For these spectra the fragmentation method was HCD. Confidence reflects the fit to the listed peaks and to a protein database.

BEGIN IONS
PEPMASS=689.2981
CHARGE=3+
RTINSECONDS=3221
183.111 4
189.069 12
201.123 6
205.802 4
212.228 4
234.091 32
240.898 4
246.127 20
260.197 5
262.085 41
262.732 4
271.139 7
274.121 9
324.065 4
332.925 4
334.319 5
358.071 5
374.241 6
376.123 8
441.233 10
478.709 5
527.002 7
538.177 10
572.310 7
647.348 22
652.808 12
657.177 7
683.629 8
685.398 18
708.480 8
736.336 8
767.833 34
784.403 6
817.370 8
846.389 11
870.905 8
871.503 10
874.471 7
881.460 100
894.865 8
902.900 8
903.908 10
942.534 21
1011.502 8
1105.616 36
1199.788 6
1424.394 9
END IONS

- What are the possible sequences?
  C(cam)TNGVDDM(ox)FEPHSWNLK (confidence 99%)

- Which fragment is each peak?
  234.091 is a2; 260.197 is y2; 262.085 is b2; 271.139 is int. NGV; 374.241 is y3; 376.123 is b3; 441.233 is y7++; 647.348 is y5; 652.808 is y10++; 767.833 is y12++; 784.403 is y6; 817.370 is y13++; 870.905 is y15-CH4SO++; 881.460 is y7; 902.900 is y15++

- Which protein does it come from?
  Lysosomal Pro-X carboxypeptidase (PRCP, P42785), residues 372 to 388.